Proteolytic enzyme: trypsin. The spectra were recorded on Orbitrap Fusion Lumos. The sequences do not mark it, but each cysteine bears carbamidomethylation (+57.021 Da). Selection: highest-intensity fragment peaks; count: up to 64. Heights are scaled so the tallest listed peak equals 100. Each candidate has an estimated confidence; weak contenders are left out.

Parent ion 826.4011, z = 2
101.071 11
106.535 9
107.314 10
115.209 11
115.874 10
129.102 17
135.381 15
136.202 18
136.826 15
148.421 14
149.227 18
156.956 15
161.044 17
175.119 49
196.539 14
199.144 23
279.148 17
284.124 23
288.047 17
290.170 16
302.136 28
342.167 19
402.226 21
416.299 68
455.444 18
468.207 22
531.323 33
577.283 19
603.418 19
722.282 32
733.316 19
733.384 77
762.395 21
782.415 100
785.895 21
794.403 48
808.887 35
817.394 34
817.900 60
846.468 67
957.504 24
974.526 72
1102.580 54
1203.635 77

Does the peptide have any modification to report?
Yes, record oxidation on M4.

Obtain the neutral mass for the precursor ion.
With 1.00728 as the proton mass, (m/z − 1.00728) × 2 = 1650.788 Da.

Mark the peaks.
416.299 -> y3 +IRK | 531.323 -> y4 +D | 733.384 -> y6 +SD | 846.468 -> y7 +L | 974.526 -> y8 +Q | 1102.580 -> y9 +Q | 1203.635 -> y10 +T | 302.136 -> b3 +ETA | 129.102 -> y1-H2O | 957.504 -> y8-NH3 | 284.124 -> b3-H2O | 794.403 -> parent-CH4SO++ | 817.394 -> parent-H2O++ | 101.071 -> imm(Q) | 817.900 -> parent-H2O++ M+1

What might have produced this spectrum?
ETAM[Oxidation]TQQLSDDIRK
P(correct): 0.99
Next best: nothing close